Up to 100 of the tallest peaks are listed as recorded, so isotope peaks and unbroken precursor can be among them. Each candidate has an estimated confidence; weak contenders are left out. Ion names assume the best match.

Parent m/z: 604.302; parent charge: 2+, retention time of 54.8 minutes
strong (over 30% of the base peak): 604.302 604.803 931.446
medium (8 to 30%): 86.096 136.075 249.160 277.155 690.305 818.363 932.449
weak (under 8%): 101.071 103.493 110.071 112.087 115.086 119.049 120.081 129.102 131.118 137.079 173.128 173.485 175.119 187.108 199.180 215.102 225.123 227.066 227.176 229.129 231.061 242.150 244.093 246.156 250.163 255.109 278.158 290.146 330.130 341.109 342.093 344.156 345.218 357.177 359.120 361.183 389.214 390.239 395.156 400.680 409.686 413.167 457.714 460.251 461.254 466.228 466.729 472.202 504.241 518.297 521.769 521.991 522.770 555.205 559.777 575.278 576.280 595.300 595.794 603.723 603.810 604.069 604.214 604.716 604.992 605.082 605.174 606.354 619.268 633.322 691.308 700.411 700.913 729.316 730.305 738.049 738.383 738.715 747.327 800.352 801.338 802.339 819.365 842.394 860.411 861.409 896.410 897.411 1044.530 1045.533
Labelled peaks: 604.302 = p++, 604.803 = p++ isotope, 931.446 = y_8+, 136.075 = immonium Y, 249.160 = a_2+, 818.363 = y_7+, 277.155 = b_2+, 690.305 = y_6+, 932.449 = y_8+ isotope, 86.096 = immonium L/I, 575.278 = y_5+, 460.251 = y_4+, 801.338 = y_7-NH3+, 246.156 = y_2+, 819.365 = y_7+ isotope, 466.228 = y_8++, 1044.530 = y_9+, 691.308 = y_6+ isotope, 390.239 = b_3+, 361.183 = y_3+, 559.777 = b_9++, 242.150 = int LQ, 800.352 = y_7-H2O+, 250.163 = a_2+ isotope, 518.297 = b_4+, 199.180 = int LL-CO, 802.339 = y_7-NH3+ isotope, 278.158 = b_2+ isotope, 400.680 = y_7-H2O++, 187.108 = int DV-CO, 229.129 = y_2-NH3+, 137.079 = immonium Y isotope, 576.280 = y_5+ isotope, 344.156 = y_3-NH3+, 595.794 = p-NH3++, 101.071 = immonium Q, 466.729 = y_8++ isotope, 461.254 = y_4+ isotope, 1045.533 = y_9+ isotope, 633.322 = b_5+, 231.061 = int DD, 457.714 = y_8-NH3++, 357.177 = int LQD, 215.102 = int DV, 359.120 = int QDD, 330.130 = int DDV, 227.176 = int LL, 409.686 = y_7++, 595.300 = p-H2O++, 522.770 = y_9++, 472.202 = int LQDD, 244.093 = int QD, 112.087 = immonium R-NH3
Suggested sequence: YLLQDDVDRA (prob. 99%)
Chemical formula: C52H82N14O19; Calculated monoisotopic mass: 1206.5881 Da; Matched intensity: 88%; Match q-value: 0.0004; Protein match: DNA-dependent protein kinase catalytic subunit (PRKDC, P78527); Residues: 3090-3099; Protein's organism: Homo sapiens; Observed mass: 1206.589 Da

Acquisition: This one is from Homo sapiens. Sample details: run type: fraction series; strain: SK-N-MC expressing HLA-A*02:01; material: cells; health: Ewing sarcoma; treatment: interferon gamma; dose: 100 IU/mL; time: 24 h; extract: HLA class I peptides (bb7.2 immunoprecipitation); fraction: 8. Digestion enzyme: none used. MS2 spectra: HCD, acquired on Orbitrap Fusion.